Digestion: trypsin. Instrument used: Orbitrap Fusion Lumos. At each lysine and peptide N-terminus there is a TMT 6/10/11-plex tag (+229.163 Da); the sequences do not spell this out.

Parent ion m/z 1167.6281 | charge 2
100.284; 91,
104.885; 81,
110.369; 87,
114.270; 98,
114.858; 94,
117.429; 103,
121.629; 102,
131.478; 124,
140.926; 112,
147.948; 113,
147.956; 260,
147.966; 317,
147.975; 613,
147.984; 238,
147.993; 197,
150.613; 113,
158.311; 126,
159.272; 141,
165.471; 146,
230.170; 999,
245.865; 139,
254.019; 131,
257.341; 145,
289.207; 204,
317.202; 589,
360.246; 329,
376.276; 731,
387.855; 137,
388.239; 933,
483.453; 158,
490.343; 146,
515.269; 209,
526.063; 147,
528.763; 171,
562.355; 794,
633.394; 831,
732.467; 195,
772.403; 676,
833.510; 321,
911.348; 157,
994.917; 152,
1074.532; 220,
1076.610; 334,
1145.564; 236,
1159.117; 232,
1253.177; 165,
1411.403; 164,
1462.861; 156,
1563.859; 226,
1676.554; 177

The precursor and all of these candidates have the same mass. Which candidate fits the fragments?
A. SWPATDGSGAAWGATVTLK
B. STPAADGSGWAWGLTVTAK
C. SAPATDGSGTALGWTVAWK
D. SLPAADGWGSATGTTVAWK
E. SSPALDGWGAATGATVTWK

C
The b and y ion matches total 2 for A, 3 for B, 11 for C, 6 for D and 3 for E.

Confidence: 99%
Fragment assignments:
376.28 y1
562.36 y2
633.39 y3
732.47 y4
833.51 y5
1076.61 y7
317.20 b1
388.24 b2
772.40 b6
1074.53 b10
1145.56 b11
289.21 a1
360.25 a2
1159.12 precursor-NH3++
230.17 cleaved tag